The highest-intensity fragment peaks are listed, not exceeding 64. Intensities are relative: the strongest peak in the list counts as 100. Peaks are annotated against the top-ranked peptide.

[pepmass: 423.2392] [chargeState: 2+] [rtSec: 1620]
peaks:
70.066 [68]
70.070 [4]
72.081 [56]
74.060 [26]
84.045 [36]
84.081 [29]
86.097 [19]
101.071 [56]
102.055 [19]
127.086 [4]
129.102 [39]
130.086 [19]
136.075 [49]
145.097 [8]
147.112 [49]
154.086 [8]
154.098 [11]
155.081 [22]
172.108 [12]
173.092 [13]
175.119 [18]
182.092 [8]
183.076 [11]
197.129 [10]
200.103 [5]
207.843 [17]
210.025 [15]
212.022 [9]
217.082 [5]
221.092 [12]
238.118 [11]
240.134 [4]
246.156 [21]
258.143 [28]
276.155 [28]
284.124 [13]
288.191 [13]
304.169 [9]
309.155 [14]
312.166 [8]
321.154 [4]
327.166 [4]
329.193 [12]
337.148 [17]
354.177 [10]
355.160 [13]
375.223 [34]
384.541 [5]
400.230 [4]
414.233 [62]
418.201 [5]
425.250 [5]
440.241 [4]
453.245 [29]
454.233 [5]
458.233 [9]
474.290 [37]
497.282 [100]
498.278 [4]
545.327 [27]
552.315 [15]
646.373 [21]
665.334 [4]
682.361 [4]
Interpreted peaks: y1 +K (147.11) | y2 +E (276.16) | y3 +V (375.22) | y4 +V (474.29) | y5 +A (545.33) | y6 +T (646.37) | b2 +QA (200.10) | y1-H2O (129.10) | y1-NH3 (130.09) | y2-H2O (258.14) | b2-H2O (182.09) | b2-NH3 (183.08) | b3-NH3 (284.12) | b4-H2O (354.18) | b4-NH3 (355.16) | b5-H2O (453.25) | b5-NH3 (454.23) | b6-H2O (552.32) | a1 (101.07) | a2 (172.11) | precursor-H2O 2+ (414.23) | internal AT-CO (145.10) | internal AT-H2O (155.08) | internal AT (173.09) | immonium V (72.08) | immonium T (74.06) | immonium E-H2O (84.05) | immonium K-NH3 (84.08) | immonium E (102.06)
Hits: {"QATAVVEK": "99%"}
Mods: none
Formula: C36H64N10O13
Calculated mass: 844.4654 Da
Precursor mass error: -1.9 ppm
Share of listed intensity explained: 59%
Protein match: HAD family hydrolase (RAM_47595, A0A9R0UG05)
Location: 194-201
Observed mass: 844.464 Da
Residues the ladder does not order: Q1-A2

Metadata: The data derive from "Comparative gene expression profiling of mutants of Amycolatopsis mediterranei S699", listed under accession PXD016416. Material from Amycolatopsis mediterranei S699 was analysed. Conditions of this sample: material: cells. enzyme=trypsin. These spectra were measured on Q Exactive.